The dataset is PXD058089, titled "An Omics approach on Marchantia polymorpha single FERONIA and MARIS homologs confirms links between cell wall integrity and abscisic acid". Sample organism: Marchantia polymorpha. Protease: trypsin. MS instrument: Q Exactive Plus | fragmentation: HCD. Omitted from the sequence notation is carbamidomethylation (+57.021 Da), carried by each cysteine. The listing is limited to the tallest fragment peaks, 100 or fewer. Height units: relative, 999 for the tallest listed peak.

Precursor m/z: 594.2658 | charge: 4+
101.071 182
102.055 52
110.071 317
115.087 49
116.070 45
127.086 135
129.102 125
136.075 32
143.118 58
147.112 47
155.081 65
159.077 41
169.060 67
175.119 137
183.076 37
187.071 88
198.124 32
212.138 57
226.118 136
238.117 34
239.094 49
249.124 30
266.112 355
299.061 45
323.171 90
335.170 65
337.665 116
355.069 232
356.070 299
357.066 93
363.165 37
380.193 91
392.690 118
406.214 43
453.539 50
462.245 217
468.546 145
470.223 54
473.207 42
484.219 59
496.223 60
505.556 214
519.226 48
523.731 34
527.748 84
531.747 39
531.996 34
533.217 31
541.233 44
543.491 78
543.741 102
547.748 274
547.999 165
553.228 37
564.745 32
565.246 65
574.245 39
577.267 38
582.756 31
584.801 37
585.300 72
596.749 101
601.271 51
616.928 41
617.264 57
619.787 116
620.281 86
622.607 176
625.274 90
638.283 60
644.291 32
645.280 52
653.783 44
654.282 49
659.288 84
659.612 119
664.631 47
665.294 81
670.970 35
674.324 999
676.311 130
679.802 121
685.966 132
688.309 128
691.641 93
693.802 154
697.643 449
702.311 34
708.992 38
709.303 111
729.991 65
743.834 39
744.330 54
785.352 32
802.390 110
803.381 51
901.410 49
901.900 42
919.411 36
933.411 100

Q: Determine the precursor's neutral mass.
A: 2373.034 Da, calculated as (m/z − 1.00728) × 4.

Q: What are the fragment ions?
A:
ion	m/z
y1	175.119
y3	462.245
y4	577.267
y5	674.324
y5++	337.665
y6	802.390
y7++	470.223
y11++	619.787
y12++	688.309
y16++	933.411
y16+++	622.607
y17+++	665.294
y18+++	697.643
y19+++	729.991
y19++++	547.748
b2	187.071
b13++	654.282
y6-NH3	785.352
y6-H2O++	392.690
y10-NH3++	582.756
y12-NH3++	679.802
y13-NH3++	743.834
y16-CH4SO++	901.410
b2-H2O	169.060
b3-H2O	266.112
b4-H2O	363.165
b14-H2O++	709.303
a1	102.055
a2	159.077
internal-GP-CO	127.086
internal-GP	155.081
internal-PQ-CO	198.124
internal-PQ	226.118
internal-PPQ	323.171
internal-GPPQ	380.193
Imm-Q	101.071
Imm-H	110.071
y19++++ M+1	547.999
y13-NH3++ M+1	744.330

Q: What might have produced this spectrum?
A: EGPPQSM[Oxidation]QQHGGGQHQPDTWR [near certain, 99%]